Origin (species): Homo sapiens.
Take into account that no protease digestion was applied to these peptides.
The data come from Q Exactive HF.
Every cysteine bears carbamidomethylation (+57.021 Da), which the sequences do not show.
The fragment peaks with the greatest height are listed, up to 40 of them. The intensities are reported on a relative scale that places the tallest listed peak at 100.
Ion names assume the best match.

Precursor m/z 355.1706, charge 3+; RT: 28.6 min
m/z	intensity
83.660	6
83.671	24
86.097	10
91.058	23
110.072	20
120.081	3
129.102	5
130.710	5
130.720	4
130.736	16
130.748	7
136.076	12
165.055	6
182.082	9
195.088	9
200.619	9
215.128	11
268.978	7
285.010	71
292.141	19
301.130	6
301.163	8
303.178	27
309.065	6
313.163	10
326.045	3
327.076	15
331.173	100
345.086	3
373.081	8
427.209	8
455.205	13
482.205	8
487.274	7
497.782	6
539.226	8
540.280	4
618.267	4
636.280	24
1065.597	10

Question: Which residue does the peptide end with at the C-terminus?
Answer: Y = tyrosine.

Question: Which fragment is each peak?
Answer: 110.072: immonium H, 136.076: immonium Y, 182.082: y1, 292.141: int PGH, 303.178: a3, 313.163: b3-18, 331.173: b3, 455.205: int PGHY, 482.205: y3, 539.226: y4, 636.280: y5

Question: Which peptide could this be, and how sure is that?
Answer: RSSPPGHYY (99%)

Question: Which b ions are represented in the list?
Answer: b3.

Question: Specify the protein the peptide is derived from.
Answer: OCIA domain-containing protein 1 (OCIAD1, Q9NX40), residues 121 to 129.

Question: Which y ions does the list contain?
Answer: y1, y3, y4 and y5.

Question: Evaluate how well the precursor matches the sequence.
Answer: Calculation gives m/z 355.1700, hence an error of +1.6 ppm.